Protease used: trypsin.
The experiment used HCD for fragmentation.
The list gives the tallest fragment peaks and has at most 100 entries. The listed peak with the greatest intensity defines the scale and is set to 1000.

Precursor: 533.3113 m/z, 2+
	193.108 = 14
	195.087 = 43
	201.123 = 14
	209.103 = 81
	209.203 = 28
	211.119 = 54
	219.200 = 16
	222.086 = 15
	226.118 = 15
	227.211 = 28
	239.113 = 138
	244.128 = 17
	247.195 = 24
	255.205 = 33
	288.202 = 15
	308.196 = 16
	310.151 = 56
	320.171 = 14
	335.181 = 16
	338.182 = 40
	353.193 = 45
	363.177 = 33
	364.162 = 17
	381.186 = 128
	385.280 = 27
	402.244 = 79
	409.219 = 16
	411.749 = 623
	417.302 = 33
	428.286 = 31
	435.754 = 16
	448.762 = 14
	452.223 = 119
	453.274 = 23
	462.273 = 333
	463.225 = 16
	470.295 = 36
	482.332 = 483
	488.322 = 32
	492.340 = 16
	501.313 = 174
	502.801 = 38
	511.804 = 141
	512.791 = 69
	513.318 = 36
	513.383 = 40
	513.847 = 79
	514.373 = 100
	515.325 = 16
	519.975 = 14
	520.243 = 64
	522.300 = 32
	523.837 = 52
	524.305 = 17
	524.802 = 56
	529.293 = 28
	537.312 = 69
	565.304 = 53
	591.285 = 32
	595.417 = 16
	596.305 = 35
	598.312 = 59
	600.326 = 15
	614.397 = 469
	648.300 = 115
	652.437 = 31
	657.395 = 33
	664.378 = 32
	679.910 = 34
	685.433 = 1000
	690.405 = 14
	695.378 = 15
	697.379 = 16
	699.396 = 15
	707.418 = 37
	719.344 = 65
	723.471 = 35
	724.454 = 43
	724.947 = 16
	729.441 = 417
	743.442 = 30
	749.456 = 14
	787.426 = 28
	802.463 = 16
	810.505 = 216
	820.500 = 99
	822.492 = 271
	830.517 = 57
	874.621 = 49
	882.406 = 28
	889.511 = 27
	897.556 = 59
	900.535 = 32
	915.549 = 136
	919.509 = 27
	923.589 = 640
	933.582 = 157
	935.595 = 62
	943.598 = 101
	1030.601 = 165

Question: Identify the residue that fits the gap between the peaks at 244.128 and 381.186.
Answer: The difference is 137.058, which corresponds to histidine (H), residue mass 137.059.

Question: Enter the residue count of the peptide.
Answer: 9 residues long.

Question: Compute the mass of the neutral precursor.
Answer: 1064.608 Da; that is (m/z − 1.00728) times 2.

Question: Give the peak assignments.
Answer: 288.202 = y2 +IR; 402.244 = y3 +N; 501.313 = y4 +V; 614.397 = y5 +L; 685.433 = y6 +A; 822.492 = y7 +H; 411.749 = y7++; 462.273 = y8++ +T; 244.128 = b2 +[Carbamyl]-VT; 381.186 = b3 +H; 452.223 = b4 +A; 565.304 = b5 +L; 664.378 = b6 +V; 226.118 = b2-H2O; 363.177 = b3-H2O; 353.193 = a3; 537.312 = a5; 524.305 = parent-H2O++; 524.802 = parent-NH3++; 209.103 = internal HA; 211.119 = internal TH-CO; 239.113 = internal TH; 310.151 = internal THA

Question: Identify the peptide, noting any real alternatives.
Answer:
#1 [Carbamyl]-VTHALVNIR (prob. 99%)

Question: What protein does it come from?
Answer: Armadillo-like helical domain-containing protein 3 (ARMH3, Q5T2E6), residues 586 to 594.

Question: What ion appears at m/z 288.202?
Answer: mz=288.202; ion=y2; description=the last 2 residues (IR), charge 1+

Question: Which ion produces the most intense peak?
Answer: The ion at m/z 685.433 is y6, corresponding to the last 6 residues (ALVNIR), charge 1+.

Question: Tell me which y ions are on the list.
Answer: y2, y3, y4, y5, y6, y7 and y8.